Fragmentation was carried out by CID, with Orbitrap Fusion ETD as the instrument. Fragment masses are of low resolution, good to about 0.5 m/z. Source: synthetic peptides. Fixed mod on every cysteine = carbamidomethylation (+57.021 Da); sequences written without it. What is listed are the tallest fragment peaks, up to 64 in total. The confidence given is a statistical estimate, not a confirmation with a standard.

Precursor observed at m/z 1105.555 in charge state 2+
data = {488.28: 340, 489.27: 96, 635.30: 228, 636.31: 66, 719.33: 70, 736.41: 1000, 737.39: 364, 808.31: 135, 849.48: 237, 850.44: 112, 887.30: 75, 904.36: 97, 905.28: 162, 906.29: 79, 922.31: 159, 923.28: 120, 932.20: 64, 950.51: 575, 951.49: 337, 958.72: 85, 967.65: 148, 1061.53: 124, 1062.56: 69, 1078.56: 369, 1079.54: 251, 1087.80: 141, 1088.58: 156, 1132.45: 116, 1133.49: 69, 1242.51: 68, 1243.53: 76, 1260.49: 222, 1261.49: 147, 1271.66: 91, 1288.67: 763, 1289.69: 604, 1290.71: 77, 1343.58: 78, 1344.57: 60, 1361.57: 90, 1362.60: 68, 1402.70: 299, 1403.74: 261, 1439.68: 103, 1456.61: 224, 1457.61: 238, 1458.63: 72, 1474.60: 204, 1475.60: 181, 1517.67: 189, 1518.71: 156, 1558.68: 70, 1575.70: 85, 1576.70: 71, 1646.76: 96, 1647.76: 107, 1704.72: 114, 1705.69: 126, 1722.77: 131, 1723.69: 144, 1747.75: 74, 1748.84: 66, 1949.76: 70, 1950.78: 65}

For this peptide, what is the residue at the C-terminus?
The residue is lysine (K).

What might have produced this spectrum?
YLADTEDNPIQTITFNINK 99%

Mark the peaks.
{"y4": 488.28, "y4 isotope": 489.27, "y5": 635.30, "y5 isotope": 636.31, "y6-NH3": 719.33, "y6": 736.41, "y6 isotope": 737.39, "b7": 808.31, "y7": 849.48, "y7 isotope": 850.44, "b8-H2O": 904.36, "b8-NH3": 905.28, "b8-NH3 isotope": 906.29, "b8": 922.31, "b8 isotope": 923.28, "y16++": 932.20, "y8": 950.51, "y8 isotope": 951.49, "y17++": 967.65, "y9-NH3": 1061.53, "y9-NH3 isotope": 1062.56, "y9": 1078.56, "y9 isotope": 1079.54, "b10": 1132.45, "b10 isotope": 1133.49, "b11-H2O": 1242.51, "b11-NH3": 1243.53, "b11": 1260.49, "b11 isotope": 1261.49, "y11-NH3": 1271.66, "y11": 1288.67, "y11 isotope": 1289.69, "b12-H2O": 1343.58, "b12": 1361.57, "b12 isotope": 1362.60, "y12": 1402.70, "y12 isotope": 1403.74, "b13-H2O": 1456.61, "b13-NH3": 1457.61, "b13-NH3 isotope": 1458.63, "b13": 1474.60, "b13 isotope": 1475.60, "y13": 1517.67, "y13 isotope": 1518.71, "b14-NH3": 1558.68, "b14": 1575.70, "b14 isotope": 1576.70, "y14": 1646.76, "y14 isotope": 1647.76, "b15-H2O": 1704.72, "b15-H2O isotope": 1705.69, "b15": 1722.77, "b15 isotope": 1723.69, "y15": 1747.75, "y15 isotope": 1748.84, "b17": 1949.76, "b17 isotope": 1950.78}

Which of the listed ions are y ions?
y4, y5, y6, y7, y8, y9, y11, y12, y13, y14, y15, y16 and y17.

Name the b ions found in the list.
b7, b8, b10, b11, b12, b13, b14, b15 and b17.

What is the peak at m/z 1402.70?
The m/z 1402.70 peak is y12, meaning the last 12 residues (NPIQTITFNINK), charge 1+.